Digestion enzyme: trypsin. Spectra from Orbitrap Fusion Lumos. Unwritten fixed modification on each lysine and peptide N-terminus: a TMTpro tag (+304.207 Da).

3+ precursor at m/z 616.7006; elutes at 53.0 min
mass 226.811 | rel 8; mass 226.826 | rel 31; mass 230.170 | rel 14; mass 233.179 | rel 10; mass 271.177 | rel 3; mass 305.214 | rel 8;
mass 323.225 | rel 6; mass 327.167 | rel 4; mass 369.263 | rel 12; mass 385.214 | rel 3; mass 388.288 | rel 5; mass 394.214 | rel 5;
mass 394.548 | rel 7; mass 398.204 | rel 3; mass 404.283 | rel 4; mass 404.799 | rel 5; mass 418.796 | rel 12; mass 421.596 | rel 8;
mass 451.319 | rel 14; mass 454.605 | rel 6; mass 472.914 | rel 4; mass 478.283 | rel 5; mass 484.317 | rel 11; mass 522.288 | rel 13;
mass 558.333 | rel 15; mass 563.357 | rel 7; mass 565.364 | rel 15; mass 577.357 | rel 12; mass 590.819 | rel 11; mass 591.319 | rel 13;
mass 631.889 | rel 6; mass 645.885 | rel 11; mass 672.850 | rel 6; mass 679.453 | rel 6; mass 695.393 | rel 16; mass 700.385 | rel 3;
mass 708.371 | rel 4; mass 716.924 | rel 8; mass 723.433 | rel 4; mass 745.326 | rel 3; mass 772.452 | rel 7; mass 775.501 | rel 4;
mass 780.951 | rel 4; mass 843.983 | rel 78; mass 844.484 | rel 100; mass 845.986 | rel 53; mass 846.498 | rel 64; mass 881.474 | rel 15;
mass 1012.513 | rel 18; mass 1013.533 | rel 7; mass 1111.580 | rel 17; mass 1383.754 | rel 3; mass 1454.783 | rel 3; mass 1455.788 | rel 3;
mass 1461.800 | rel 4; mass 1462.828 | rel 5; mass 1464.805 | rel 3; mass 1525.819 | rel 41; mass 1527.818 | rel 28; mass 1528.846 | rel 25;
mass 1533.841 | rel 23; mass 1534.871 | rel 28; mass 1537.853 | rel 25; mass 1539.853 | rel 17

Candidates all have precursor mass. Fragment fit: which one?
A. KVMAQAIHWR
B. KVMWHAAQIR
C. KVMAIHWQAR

B; KVMWHAAQIR. A count of matched b and y ions gives 6 for A, 12 for B and 6 for C.

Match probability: 99%
Marked peaks: 558.333 [y5] | 695.393 [y6] | 881.474 [y7] | 1012.513 [y8] | 1111.580 [y9] | 369.263 [b1(2+)] | 418.796 [b2(2+)] | 484.317 [b3(2+)] | 577.357 [b4(2+)] | 645.885 [b5(2+)] | 716.924 [b7(2+)] | 780.951 [b8(2+)] | 271.177 [y2-17] | 305.214 [cleaved tag]